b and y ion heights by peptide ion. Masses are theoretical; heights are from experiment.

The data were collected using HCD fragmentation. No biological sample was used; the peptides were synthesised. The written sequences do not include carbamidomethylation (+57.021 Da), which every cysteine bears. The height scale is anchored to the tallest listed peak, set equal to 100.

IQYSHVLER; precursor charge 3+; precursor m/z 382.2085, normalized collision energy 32
175.119 / 58 y1, 242.150 / 6 b2, 304.162 / 15 y2, 327.190 / 51 y5++, 370.706 / 28 y6++, 417.246 / 79 y3,
452.238 / 8 y7++, 516.314 / 100 y4, 653.373 / 34 y5, 740.405 / 65 y6, 903.468 / 7 y7

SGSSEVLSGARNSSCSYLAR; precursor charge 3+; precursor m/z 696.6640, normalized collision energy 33
145.061 / 15 b2, 175.119 / 13 y1, 232.093 / 7 b3, 319.125 / 2 b4, 448.167 / 8 b5, 547.236 / 3 b6,
609.336 / 3 y5, 642.809 / 4 y11++, 660.313 / 3 b14++, 660.320 / 3 b7, 671.320 / 24 y12++, 714.836 / 75 y13++,
769.366 / 4 y6, 771.378 / 100 y14++, 820.912 / 58 y15++, 856.398 / 4 y7, 885.434 / 25 y16++, 928.950 / 31 y17++,
972.466 / 10 y18++, 1000.976 / 4 y19++, 1057.473 / 4 y9

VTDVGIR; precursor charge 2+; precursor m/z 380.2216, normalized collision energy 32
175.119 / 21 y1, 201.123 / 12 b2, 288.203 / 3 y2, 316.150 / 5 b3, 345.224 / 26 y3, 444.293 / 100 y4,
559.320 / 82 y5, 660.367 / 71 y6

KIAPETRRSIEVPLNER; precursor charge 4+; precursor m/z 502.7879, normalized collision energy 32
175.119 / 5 y1, 242.186 / 1 b2, 304.162 / 1 y2, 313.223 / 1 b3, 314.674 / 7 y5++, 364.208 / 1 y6++,
418.204 / 4 y3, 427.914 / 2 b11+++, 460.937 / 1 b12+++, 485.272 / 1 y8++, 490.611 / 38 y12+++, 493.288 / 1 b13+++,
530.982 / 1 b14+++, 531.289 / 3 y4, 533.625 / 1 y13+++, 539.319 / 2 b5, 565.976 / 9 y14+++, 568.997 / 1 b15+++,
589.655 / 68 y15+++, 606.838 / 1 y10++, 627.350 / 100 y16+++, 628.341 / 26 y5, 641.367 / 2 b11++, 690.902 / 2 b12++,
727.410 / 2 y6, 795.970 / 1 b14++, 796.468 / 1 b7, 848.460 / 1 y14++, 852.991 / 1 b15++, 856.452 / 1 y7,
969.536 / 1 y8, 1056.568 / 1 y9

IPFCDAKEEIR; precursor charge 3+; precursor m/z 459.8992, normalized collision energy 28
175.119 / 4 y1, 211.144 / 2 b2, 288.203 / 11 y2, 337.695 / 3 y5++, 373.214 / 25 y6++, 417.246 / 4 y3,
430.727 / 1 y7++, 510.743 / 17 y8++, 546.288 / 13 y4, 584.277 / 39 y9++, 632.803 / 100 y10++, 674.383 / 3 y5,
745.420 / 4 y6, 860.447 / 6 y7, 1020.478 / 8 y8, 1167.546 / 2 y9

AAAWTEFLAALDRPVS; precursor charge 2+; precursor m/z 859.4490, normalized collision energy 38
143.081 / 60 b2, 205.118 / 7 y2, 214.119 / 35 b3, 302.171 / 31 y3, 400.198 / 12 b4, 458.272 / 89 y4,
501.246 / 9 b5, 573.299 / 26 y5, 630.288 / 7 b6, 686.383 / 35 y6, 757.420 / 65 y7, 777.357 / 3 b7,
828.457 / 100 y8, 941.541 / 91 y9, 1088.610 / 61 y10, 1217.652 / 46 y11, 1318.700 / 61 y12, 1504.779 / 5 y13